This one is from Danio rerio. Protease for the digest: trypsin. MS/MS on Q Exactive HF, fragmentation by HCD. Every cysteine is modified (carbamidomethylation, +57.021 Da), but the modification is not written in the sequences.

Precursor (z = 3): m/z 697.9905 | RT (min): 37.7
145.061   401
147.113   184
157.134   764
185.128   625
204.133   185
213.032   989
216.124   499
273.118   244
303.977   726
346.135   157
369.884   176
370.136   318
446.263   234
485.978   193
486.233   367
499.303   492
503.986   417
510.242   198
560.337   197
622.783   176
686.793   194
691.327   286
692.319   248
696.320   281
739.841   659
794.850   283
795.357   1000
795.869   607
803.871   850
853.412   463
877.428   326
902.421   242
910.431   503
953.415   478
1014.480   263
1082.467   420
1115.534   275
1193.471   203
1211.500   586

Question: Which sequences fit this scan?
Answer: SGQNVQSFETHDSDINSVK
Chance of being right: 0.99

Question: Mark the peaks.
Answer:
145.06 → b2
147.11 → y1
273.12 → b3
370.14 → b4-NH3
486.23 → b5
560.34 → y5
622.78 → y11^2
692.32 → precursor-NH3^3
696.32 → y12^2
739.84 → y13^2
794.85 → y14-H2O^2
795.36 → y14-NH3^2
803.87 → y14^2
853.41 → y15^2
877.43 → y8
910.43 → y16^2
1014.48 → y9
1115.53 → y10

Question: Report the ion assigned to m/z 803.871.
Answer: Ion: y14^2. m/z: 803.871. Corresponds to the last 14 residues (QSFETHDSDINSVK), charge 2+.

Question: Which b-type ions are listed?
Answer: b2, b3 and b5.

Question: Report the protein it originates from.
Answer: Guanine nucleotide-binding protein subunit beta-5b (gnb5b, Q6PBY0), residues 270 to 288.

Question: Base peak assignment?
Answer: m/z: 795.357 | Ion: y14-NH3^2 | Description: the last 14 residues (QSFETHDSDINSVK), charge 2+ after loss of ammonia